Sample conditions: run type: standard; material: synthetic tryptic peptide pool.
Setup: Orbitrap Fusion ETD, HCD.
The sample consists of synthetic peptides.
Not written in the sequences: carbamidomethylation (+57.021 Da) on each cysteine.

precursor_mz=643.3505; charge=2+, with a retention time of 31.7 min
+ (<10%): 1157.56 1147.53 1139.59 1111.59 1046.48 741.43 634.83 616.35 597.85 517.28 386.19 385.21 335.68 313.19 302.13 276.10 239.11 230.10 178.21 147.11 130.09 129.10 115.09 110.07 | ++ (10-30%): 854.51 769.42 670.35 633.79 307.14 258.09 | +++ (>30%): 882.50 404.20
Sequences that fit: {"(ac)-RTQIEVIPCK": 0.99}
Elemental formula: C55H96N16O17S | Calculated monoisotopic mass: 1284.6860 Da | Precursor mass error: +0.3 ppm | Explained intensity: 86% | Bonds covered: 5 of 9 | Neutral mass: 1284.686 Da
Peak identities: 129.10 = y1-H2O, 130.09 = y1-NH3, 147.11 = y1, 230.10 = int(PC-CO), 258.09 = int(PC), 307.14 = y2, 335.68 = b5++, 385.21 = b6++, 386.19 = y3-H2O, 404.20 = y3, 517.28 = y4, 616.35 = y5, 670.35 = b5, 741.43 = a6, 769.42 = b6, 854.51 = a7, 882.50 = b7, 1111.59 = a9, 1139.59 = b9